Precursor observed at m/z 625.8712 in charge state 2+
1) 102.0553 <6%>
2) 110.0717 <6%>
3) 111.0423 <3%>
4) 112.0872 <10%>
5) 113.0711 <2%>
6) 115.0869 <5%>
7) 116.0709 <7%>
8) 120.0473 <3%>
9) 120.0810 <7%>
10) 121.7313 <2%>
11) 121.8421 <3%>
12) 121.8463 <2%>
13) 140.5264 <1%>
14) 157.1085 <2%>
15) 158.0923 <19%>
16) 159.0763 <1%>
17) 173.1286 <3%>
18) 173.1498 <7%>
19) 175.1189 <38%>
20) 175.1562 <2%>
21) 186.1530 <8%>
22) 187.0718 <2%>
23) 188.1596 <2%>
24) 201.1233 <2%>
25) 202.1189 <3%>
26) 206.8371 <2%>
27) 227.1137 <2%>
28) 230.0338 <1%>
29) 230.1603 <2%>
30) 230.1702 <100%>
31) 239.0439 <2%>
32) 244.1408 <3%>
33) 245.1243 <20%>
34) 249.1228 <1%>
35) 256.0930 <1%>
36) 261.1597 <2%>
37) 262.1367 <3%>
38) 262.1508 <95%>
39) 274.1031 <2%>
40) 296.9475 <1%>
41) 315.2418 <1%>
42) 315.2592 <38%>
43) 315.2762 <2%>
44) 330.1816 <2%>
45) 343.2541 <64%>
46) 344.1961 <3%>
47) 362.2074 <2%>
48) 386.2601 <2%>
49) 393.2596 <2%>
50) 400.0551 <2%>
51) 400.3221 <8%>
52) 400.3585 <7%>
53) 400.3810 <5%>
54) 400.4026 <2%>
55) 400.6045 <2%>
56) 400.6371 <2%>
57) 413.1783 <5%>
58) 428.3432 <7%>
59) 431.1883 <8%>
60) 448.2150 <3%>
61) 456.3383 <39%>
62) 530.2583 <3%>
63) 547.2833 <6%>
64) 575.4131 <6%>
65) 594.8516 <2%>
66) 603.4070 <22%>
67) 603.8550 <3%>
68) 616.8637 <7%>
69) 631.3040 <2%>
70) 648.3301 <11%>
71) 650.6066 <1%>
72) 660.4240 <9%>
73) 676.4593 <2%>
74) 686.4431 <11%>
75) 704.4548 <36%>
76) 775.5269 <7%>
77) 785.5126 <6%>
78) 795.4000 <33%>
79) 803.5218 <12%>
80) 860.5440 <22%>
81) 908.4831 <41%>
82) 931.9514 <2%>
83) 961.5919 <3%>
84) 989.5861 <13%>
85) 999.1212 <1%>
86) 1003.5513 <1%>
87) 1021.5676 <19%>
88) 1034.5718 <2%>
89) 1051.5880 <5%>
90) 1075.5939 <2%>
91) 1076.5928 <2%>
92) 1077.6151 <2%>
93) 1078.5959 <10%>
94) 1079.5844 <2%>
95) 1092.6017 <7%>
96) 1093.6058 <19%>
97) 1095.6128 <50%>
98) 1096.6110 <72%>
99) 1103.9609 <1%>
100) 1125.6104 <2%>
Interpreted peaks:
- y1, 175.1189
- y2, 262.1508
- y4, 448.2150
- y5, 547.2833
- y6, 648.3301
- y7, 795.4000
- y8, 908.4831
- b1, 343.2541
- b2, 456.3383
- b3, 603.4070
- b4, 704.4548
- b5, 803.5218
- b6, 860.5440
- b7, 989.5861
- y1-H2O, 157.1085
- y1-NH3, 158.0923
- y2-H2O, 244.1408
- y2-NH3, 245.1243
- y4-NH3, 431.1883
- y5-NH3, 530.2583
- y6-NH3, 631.3040
- b4-H2O, 686.4431
- b5-H2O, 785.5126
- a1, 315.2592
- a2, 428.3432
- a3, 575.4131
- a4, 676.4593
- a5, 775.5269
- a7, 961.5919
- p-H2O++, 616.8637
- int(GE-CO), 159.0763
- int(TV-CO), 173.1286
- int(GE), 187.0718
- int(TV), 201.1233
- int(FT), 249.1228
- int(GES-H2O), 256.0930
- int(IF), 261.1597
- int(GES), 274.1031
- int(IFT-H2O), 344.1961
- int(IFT), 362.2074
- imm. E, 102.0553
- imm. R-NH3, 112.0872
- imm. F, 120.0810
- cleaved tag, 230.1702
Ranking:
  (+229.16)-LIFTVGESR [0.99]
Mass error: +3.6 ppm
Backbone bonds with an ion: 8 of 8
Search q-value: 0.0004
Taxon: Rattus norvegicus
Neutral mass: 1249.728 Da

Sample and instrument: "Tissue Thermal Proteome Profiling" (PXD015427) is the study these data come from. Species of origin: Rattus norvegicus. Thermal proteome profiling is applied to tissues from animals dosed with the histone deacetylase inhibitor panobinostat, and to whole blood, to map proteome-wide thermal stability and organ-specific target and off-target engagement. Samples heated across a temperature range are multiplexed with TMT10 labels, so each run holds several temperature points. Enzymatic digestion was performed using trypsin. Instrument and fragmentation method: Q Exactive, HCD.